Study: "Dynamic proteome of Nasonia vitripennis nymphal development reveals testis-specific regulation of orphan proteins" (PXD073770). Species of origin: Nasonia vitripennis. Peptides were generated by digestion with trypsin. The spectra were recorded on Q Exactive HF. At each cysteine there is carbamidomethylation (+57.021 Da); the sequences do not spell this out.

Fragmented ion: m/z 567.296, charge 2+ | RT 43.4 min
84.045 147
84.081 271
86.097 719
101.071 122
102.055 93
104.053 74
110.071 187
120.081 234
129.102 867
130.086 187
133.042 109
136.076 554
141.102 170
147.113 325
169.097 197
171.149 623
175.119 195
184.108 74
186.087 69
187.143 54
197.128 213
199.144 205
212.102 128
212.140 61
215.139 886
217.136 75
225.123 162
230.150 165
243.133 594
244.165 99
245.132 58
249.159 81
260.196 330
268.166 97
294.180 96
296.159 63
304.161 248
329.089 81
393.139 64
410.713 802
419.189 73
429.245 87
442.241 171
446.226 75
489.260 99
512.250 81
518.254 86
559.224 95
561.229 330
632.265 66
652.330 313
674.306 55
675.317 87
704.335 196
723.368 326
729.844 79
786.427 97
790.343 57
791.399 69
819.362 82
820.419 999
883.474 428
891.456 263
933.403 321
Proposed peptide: ELAPAYNDLK (99%)
PTMs: none
Chemical formula: C51H80N12O17
Calculated mass: 1132.5764 Da
Cleavages seen: 6 of 9
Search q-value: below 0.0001
Protein match: Gamma-interferon inducible lysosomal thiol reductase (100117923, A0A7M7LLQ4)
Ions assigned:
84.05 immonium E-18
84.08 immonium K-17
86.10 immonium L/I
102.06 a1
129.10 y1-18
130.09 y1-17
136.08 immonium Y
141.10 AP-28 internal
147.11 y1
169.10 AP internal
215.14 a2
225.12 b2-18
243.13 b2
260.20 y2
296.16 b3-18
393.14 YND internal
410.71 y7^2+
561.23 PAYND internal
652.33 y5
723.37 y6
820.42 y7
891.46 y8
Probably co-isolated: VVNDWVDER, 2+, precursor 566.27. Ions: y1 175.12, b2 199.14, y2 304.16, y3 419.19, y4 518.25, y5 704.34, y6 819.36, y7 933.40